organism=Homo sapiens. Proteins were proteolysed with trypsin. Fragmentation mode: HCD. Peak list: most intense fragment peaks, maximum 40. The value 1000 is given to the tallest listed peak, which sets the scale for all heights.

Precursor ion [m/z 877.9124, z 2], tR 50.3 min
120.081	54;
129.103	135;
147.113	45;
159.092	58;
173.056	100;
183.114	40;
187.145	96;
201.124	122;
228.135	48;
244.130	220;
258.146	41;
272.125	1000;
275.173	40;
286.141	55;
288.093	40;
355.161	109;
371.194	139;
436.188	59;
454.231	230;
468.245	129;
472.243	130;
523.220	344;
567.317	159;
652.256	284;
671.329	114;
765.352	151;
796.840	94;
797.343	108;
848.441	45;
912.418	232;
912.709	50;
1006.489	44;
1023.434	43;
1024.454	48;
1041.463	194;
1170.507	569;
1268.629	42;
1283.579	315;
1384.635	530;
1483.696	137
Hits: {"DGVVTIEEFIESC[Carbamidomethyl]Q[Deamidated]K": "high, 99%"}
Calculated monoisotopic mass: 1753.8080 Da
Backbone bonds with an ion: 12 of 14
Source protein: A-type potassium channel modulatory protein KCNIP2 (KCNIP2, Q9NS61)
Fragment matches: 120.081 [imm(F)]; 129.103 [y1-H2O]; 147.113 [y1]; 173.056 [b2]; 183.114 [int. VT-H2O]; 201.124 [int. VT]; 244.130 [a3]; 258.146 [y2-H2O]; 272.125 [b3]; 371.194 [b4]; 436.188 [y3]; 454.231 [b5-H2O]; 472.243 [b5]; 523.220 [y4]; 567.317 [b6-H2O]; 652.256 [y5]; 765.352 [y6]; 912.418 [y7]; 1041.463 [y8]; 1170.507 [y9]; 1283.579 [y10]; 1384.635 [y11]; 1483.696 [y12]